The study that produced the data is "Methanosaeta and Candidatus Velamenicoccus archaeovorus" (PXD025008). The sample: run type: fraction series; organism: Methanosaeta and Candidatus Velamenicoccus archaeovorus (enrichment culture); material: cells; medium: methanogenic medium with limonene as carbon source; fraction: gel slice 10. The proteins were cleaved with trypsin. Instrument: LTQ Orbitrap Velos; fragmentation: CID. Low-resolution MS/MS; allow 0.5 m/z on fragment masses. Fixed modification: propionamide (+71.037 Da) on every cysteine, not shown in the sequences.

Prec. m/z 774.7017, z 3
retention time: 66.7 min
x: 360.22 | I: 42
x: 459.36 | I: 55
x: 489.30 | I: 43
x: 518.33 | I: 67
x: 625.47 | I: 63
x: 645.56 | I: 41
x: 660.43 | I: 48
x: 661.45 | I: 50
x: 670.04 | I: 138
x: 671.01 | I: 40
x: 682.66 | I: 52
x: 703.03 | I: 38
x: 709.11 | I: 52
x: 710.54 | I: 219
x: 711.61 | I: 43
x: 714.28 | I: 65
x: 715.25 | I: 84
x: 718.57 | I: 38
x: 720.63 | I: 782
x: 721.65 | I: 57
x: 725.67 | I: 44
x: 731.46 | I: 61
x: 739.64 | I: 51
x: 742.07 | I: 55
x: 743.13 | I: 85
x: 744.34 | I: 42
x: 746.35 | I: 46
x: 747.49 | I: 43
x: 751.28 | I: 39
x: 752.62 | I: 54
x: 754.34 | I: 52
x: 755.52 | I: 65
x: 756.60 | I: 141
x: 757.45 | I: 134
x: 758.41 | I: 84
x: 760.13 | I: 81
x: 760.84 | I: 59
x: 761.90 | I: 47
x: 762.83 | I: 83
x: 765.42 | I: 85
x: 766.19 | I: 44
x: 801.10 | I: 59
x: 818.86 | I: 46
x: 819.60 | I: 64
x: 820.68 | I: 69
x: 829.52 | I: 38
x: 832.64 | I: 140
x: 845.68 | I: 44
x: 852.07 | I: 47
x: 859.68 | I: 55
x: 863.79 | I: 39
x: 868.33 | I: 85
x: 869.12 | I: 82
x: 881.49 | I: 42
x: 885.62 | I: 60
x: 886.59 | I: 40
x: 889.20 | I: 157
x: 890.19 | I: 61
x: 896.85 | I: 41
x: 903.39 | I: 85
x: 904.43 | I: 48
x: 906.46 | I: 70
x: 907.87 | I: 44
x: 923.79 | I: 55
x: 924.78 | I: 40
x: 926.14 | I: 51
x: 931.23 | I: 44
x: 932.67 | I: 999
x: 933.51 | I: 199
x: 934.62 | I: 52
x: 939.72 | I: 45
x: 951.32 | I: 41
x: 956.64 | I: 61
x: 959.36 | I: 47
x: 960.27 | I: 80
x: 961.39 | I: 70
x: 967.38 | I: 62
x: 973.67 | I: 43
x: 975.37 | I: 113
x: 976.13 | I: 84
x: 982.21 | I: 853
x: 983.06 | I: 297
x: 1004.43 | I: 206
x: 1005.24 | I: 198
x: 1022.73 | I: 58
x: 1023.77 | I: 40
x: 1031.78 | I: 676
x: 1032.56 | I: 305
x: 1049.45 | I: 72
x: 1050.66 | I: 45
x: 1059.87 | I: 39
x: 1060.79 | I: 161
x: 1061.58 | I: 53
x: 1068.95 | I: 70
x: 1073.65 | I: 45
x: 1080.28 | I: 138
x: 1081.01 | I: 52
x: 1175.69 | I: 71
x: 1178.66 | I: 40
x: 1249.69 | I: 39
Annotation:
1049.45 → y8
1249.69 → y10
710.54 → y12^2
832.64 → y14^2
889.20 → y15^2
932.67 → y16^2
982.21 → y17^2
1031.78 → y18^2
1080.28 → y19^2
720.63 → y19^3
360.22 → b3
459.36 → b4
903.39 → b8
1073.65 → b10
904.43 → b8 iso1
Candidate: YPVVSIEDGLAEDDWDGWKK
Probability: 0.99
Molecular formula: C106H152N24O35
Theoretical neutral mass: 2321.0852 Da
Intensity explained: 42%
Backbone bonds with an ion: 9 of 19
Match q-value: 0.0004
Neutral mass: 2321.083 Da
Order not fixed by the main ion series: E7-D8, G9-L10, A11-E12, D13-K20